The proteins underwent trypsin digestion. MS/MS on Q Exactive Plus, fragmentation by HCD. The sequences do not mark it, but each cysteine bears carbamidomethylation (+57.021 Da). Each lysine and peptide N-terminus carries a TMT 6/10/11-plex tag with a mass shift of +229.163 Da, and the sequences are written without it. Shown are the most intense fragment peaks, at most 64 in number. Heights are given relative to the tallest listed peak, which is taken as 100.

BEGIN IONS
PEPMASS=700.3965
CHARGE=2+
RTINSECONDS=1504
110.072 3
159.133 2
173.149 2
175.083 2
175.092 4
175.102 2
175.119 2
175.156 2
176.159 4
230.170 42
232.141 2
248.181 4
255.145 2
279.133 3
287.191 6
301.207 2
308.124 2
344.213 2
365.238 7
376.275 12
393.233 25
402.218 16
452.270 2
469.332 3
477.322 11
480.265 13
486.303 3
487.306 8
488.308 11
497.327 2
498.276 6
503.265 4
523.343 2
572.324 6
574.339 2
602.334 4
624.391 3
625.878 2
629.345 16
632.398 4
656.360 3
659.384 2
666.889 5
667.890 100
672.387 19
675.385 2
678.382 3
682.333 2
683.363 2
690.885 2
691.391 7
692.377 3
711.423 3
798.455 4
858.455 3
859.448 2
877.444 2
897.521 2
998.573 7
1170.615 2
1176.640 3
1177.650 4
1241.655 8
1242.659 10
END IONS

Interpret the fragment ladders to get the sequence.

The precursor's neutral mass is 1398.778 Da, given m/z 700.3965 and charge 2+.

y ladder (C-terminus first), start = water + proton (19.018):
y1 376.275: +357.257 = K(+229.16)
y2 523.343: +147.068 = F
y3 624.391: +101.048 = T
y4 711.423: +87.032 = S
y5 798.455: +87.032 = S
y6 897.521: +99.066 = V
y7 998.573: +101.052 = T
Step from the last y ion to MH+: 401.21 = tentatively D + G, after taking off the terminal +229.16, order unknown

The b ions, taken from the N-terminus, build up from a proton (1.007):
b1 287.191: +286.184 = G with the terminal +229.16
b2 402.218: +115.027 = D
b3 503.265: +101.047 = T
b4 602.334: +99.069 = V
b 877.444: +275.110 = tentatively F + Q, or M(+15.99) + Q, order unknown
Difference between MH+ less water and the last b ion: 504.33 = tentatively F + K(+229.16), order unknown

The peptide that matches is GDTVSSTFK, with a calculated mass of 1398.776 Da.

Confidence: secure
Peak assignments:
230.170: whole tag
287.191: b(1)
376.275: y(1)
402.218: b(2)
503.265: b(3)
523.343: y(2)
574.339: a(4)
602.334: b(4)
624.391: y(3)
691.391: precursor-H2O++
711.423: y(4)
798.455: y(5)
877.444: b(7)
897.521: y(6)
998.573: y(7)